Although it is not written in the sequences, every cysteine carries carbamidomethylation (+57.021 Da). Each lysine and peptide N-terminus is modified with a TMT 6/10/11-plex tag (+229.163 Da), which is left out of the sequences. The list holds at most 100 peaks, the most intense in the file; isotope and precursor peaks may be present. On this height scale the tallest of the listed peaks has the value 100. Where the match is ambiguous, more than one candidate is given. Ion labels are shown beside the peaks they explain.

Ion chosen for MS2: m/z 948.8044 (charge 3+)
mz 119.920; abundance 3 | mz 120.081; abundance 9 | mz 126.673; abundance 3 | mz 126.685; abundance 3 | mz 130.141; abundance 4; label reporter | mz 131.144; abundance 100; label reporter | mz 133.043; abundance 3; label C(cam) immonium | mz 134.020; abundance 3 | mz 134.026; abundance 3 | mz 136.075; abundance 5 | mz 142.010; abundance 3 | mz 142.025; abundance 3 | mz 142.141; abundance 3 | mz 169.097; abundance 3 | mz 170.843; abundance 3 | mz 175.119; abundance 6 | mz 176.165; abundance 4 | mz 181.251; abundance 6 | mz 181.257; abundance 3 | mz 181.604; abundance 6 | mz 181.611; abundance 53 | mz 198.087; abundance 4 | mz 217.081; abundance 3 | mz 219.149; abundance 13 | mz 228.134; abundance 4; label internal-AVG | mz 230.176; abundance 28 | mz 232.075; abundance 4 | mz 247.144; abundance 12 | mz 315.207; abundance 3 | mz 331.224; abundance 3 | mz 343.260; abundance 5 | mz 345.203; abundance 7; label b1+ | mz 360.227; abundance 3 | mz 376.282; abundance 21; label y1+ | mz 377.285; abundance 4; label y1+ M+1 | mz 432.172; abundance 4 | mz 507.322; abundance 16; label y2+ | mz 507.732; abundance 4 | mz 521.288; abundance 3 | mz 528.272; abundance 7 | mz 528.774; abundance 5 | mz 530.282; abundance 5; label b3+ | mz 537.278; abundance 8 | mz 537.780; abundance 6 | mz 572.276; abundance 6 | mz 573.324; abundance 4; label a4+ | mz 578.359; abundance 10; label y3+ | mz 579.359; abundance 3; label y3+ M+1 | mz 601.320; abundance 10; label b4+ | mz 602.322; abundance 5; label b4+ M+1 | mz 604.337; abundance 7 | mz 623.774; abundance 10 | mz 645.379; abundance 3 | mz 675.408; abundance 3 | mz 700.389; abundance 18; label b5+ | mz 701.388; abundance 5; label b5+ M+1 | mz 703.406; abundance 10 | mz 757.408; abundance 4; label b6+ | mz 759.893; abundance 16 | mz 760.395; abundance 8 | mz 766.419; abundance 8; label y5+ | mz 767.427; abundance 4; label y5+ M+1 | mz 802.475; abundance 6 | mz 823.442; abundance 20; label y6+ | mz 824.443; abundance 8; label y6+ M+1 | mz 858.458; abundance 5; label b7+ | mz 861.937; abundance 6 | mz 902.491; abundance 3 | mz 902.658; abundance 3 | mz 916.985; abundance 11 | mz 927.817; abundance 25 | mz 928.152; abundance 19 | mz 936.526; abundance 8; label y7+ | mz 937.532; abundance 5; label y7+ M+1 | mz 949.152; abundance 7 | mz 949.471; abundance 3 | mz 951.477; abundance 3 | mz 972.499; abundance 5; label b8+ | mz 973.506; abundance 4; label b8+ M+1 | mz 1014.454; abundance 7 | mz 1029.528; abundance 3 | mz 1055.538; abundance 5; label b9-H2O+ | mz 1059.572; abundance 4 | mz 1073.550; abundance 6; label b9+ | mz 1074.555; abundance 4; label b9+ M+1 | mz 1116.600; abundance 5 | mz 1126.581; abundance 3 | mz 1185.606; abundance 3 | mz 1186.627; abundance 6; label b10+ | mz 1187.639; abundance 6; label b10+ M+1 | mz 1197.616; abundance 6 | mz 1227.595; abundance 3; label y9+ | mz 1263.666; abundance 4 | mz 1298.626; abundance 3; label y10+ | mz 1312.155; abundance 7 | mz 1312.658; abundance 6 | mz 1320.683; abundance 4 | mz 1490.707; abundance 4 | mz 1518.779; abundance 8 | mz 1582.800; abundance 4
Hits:
  N(deam)GQAVGTNTIGSSEACMLGGMAMK (98%)
Mods: deamidation on N1 | Elemental formula: C110[13C]8H200N30[15N]2O40S4 | Intensity explained: 42% | Bonds covered: 17 of 23 | Order taken from the database: G2-Q3, G11-E14, C16-M17, G20-M21

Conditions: Sampled organism(s): Escherichia coli. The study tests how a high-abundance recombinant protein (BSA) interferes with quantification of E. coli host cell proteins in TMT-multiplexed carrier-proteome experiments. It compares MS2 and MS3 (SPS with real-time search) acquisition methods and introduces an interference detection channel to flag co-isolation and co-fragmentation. Experimental condition: strain: DH5-alpha; material: cell lysate digest; medium: LB broth. Protein cleavage by trypsin. Instrument = Orbitrap Fusion; fragmentation = HCD.